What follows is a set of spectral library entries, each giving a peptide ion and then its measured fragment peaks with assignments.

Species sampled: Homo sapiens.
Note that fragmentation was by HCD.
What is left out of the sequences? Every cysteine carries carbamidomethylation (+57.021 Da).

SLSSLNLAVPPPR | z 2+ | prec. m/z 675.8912
120.081 / 697
125.059 / 293
129.102 / 565
133.043 / 295
133.086 / 1489
136.076 / 614
141.102 / 363
147.113 / 532
155.070 / 581
157.133 / 428 internal LA-CO
173.092 / 214
173.129 / 2969 a2
175.119 / 676 y1
177.112 / 319
185.128 / 391 internal LA
201.123 / 1779 b2
226.118 / 651
227.176 / 221
228.134 / 800 internal LN
234.123 / 461
244.130 / 314
258.144 / 338
260.197 / 382
270.145 / 632 b3-H2O
284.125 / 451
288.156 / 428 b3
289.659 / 211
301.151 / 411
315.166 / 422 internal SLN
328.187 / 316
339.166 / 665
343.198 / 277
352.197 / 343 y3-NH3
357.176 / 766 b4-H2O
369.224 / 799 y3
375.188 / 274 b4
397.207 / 329
402.201 / 316 internal SSLN
427.220 / 297
449.250 / 1226 y4-NH3
452.251 / 322
466.277 / 10000 y4
470.262 / 231 b5-H2O
499.249 / 204
515.283 / 297
565.346 / 1688 y5
567.280 / 345
585.294 / 202 b6-NH3
636.382 / 2761 y6
697.394 / 284 b7-H2O
715.381 / 349
738.588 / 209
749.466 / 1137 y7
759.166 / 240
788.015 / 213
847.557 / 213
863.509 / 2852 y8
952.482 / 205
953.457 / 266
976.601 / 480 y9
1004.495 / 213
1063.637 / 612
1150.656 / 1292 y11
1240.957 / 215
Match probability: 99%

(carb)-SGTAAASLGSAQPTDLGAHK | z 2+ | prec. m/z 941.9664
129.102 / 1233 y1-H2O
152.057 / 1470
212.103 / 576
228.098 / 751
229.101 / 969
243.109 / 865
261.120 / 818 a3
266.161 / 909 y2-H2O
271.104 / 5552 b3-H2O
284.173 / 1858 y2
289.114 / 2544 b3
291.472 / 471
292.167 / 474
312.276 / 498
342.141 / 8574 b4-H2O
346.209 / 482
360.151 / 8647 b4
366.178 / 529
370.174 / 1344
375.540 / 466
388.184 / 1350
395.846 / 502
412.230 / 3511 y4
413.177 / 1978 b5-H2O
431.188 / 10000 b5
433.055 / 708
441.211 / 1554
484.218 / 488 b6-H2O
502.225 / 2136 b6
525.315 / 3579 y5
555.281 / 737 internal PTDLGA
571.247 / 2083 b7-H2O
589.263 / 794 b7
592.241 / 1228
608.819 / 685
640.346 / 984 y6
692.341 / 732
820.443 / 992
838.443 / 8179 y8
856.384 / 479
877.417 / 948
924.494 / 706
949.471 / 1672 y9-NH3
991.681 / 471
1037.537 / 2139 y10
1053.521 / 757
1124.569 / 1925 y11
1125.588 / 1069
1163.599 / 1270
1164.585 / 483
1181.591 / 6870 y12
1294.676 / 2120 y13
1381.711 / 3855 y14
1383.736 / 869
1419.544 / 500
1452.741 / 2206 y15
1453.774 / 1318
1507.282 / 497
1523.811 / 1505
1558.274 / 677
1572.894 / 473
1587.096 / 623
1642.792 / 611
1746.140 / 527
Match probability: 99%

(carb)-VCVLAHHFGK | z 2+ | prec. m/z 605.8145
84.045 / 1324
84.082 / 4575 imm K-NH3
86.097 / 2742 imm L/I
88.040 / 1012
101.072 / 1260
110.072 / 7271 imm H
115.087 / 5879 a1
117.103 / 1592
120.082 / 10000 imm F
129.103 / 6128 y1-H2O
130.087 / 3037 y1-NH3
131.046 / 1121
133.044 / 6895 imm C(cam)
136.076 / 2708
143.082 / 2627 b1
147.113 / 3755 y1
159.041 / 637
160.108 / 760
166.062 / 1215
175.120 / 1091
185.056 / 656
186.124 / 606 y2-H2O
187.145 / 1086
193.098 / 4165
204.135 / 2559 y2
207.125 / 983
212.103 / 1727
221.093 / 1279
232.112 / 4202 internal CV-CO
235.120 / 3337
237.124 / 1753
243.080 / 744
246.183 / 823
257.141 / 1004 internal HF-CO
260.107 / 3936 internal CV
275.126 / 1919 internal HH
285.135 / 2666 internal HF
286.089 / 745
294.146 / 637
303.113 / 6006 b2
311.172 / 2620
322.187 / 1002 internal LAH
346.163 / 1190 internal AHH
351.204 / 2493 y3
402.182 / 2351 b3
404.184 / 822
431.252 / 833
459.250 / 1119 internal LAHH
470.249 / 942 y4-H2O
488.263 / 4553 y4
497.217 / 629
534.777 / 1040 y9++
558.314 / 673
563.334 / 912
581.287 / 618
589.331 / 1312
625.324 / 2043 y5
678.360 / 1071
696.359 / 3083 y6
776.906 / 766
777.396 / 698
809.443 / 3491 y7
908.509 / 1738 y8
1068.545 / 872 y9
Match probability: 90%

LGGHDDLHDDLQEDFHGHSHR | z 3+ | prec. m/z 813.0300
110.072 / 3612 imm H
175.119 / 4746 y1
195.089 / 1032 internal GH
253.094 / 804 internal HD
272.173 / 1173
312.178 / 1720 y2
337.198 / 2614 a4
365.194 / 1848 b4
365.679 / 3095 y6++
399.211 / 3095 y3
421.694 / 923
439.214 / 4743 y7++
480.221 / 2799 b5
481.212 / 1390
496.728 / 1544 y8++
536.270 / 2888 y4
538.226 / 3576 b10++
561.249 / 1127 y9++
580.773 / 863
593.292 / 10000 y5
594.771 / 1558 b11++
595.247 / 4268 b6
596.242 / 1499
603.280 / 1066
658.797 / 1598 b12++
681.819 / 2859 y11++
708.335 / 2509 b7
709.329 / 1401
723.321 / 1111 b13++
730.350 / 4153 y6
731.342 / 2042
737.317 / 3116 y18+++
739.333 / 2221 y12++
756.327 / 3040 y19+++
769.320 / 946
775.335 / 3743 y20+++
780.832 / 2901 b14++
796.847 / 2280 y13++
801.022 / 874
801.354 / 1860
807.026 / 5672 parent-H2O+++
807.358 / 9224 parent-NH3+++
845.393 / 1396 b8
854.365 / 802 b15++
865.375 / 4790 y14++
877.418 / 2883 y7
921.915 / 2163 y15++
922.420 / 2841 y15++ M+1
960.417 / 1682 b9
979.433 / 2635 y16++
992.448 / 2470 y8
1028.432 / 1074 y17-NH3++
1036.948 / 2975 y17++
1064.450 / 1341
1075.445 / 2678 b10
1108.563 / 872
1121.491 / 2799 y9
1132.481 / 1057
1188.526 / 1348 b11
1193.500 / 1004
1225.663 / 877
1249.560 / 1057
1560.660 / 1430 b14
1707.692 / 930
Match probability: 99%